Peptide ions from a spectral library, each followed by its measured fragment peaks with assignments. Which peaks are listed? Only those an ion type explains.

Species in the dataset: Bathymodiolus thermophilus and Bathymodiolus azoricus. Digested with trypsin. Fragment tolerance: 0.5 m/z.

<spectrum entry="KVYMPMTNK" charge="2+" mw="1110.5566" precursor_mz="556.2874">
<m_z>211.15 228.15 391.27 492.32 504.36 522.36 590.27 704.35 721.37 722.51 750.25 851.47 884.36 885.38 983.40 984.54</m_z>
<h>6 8 6 16 6 25 52 5 22 6 6 10 100 34 82 32</h>
<annotation>"b2-NH3" "b2" "b3" "y8²⁺" "b4-H2O" "b4" "y5" "y6-NH3" "y6" "y6 13C" "b6" "b7" "y7" "y7 13C" "y8" "y8 13C"</annotation>
</spectrum>
Estimated confidence: 0.99

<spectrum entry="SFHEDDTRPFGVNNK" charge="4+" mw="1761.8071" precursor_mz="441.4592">
<m_z>366.28 375.28 376.23 474.36 510.51 517.01 531.29 559.53 574.38 636.55 645.55</m_z>
<h>10 47 5 6 40 45 11 51 21 37 100</h>
<annotation>"b6²⁺" "y3" "y3 13C" "y4" "y13³⁺" "y9²⁺" "y5" "y14³⁺" "y10²⁺" "b11-H2O²⁺" "b11²⁺"</annotation>
</spectrum>
Estimated confidence: 0.99

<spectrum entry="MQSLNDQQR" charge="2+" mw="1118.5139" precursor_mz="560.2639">
<m_z>243.16 260.12 303.14 329.16 347.27 431.23 494.91 551.57 660.41 672.38 689.32 773.46 774.43 842.53 860.48 861.40 945.42 971.50 988.52</m_z>
<h>5 13 5 3 4 16 11 100 22 2 7 11 3 6 72 20 2 2 3</h>
<annotation>"b2-NH3" "b2" "y2" "b3-H2O" "b3" "y3" "y8²⁺" "parent-H2O²⁺" "y5" "b6-NH3" "b6" "y6" "y6 13C" "y7-H2O" "y7" "y7 13C" "b8" "y8-NH3" "y8"</annotation>
</spectrum>
Estimated confidence: 0.99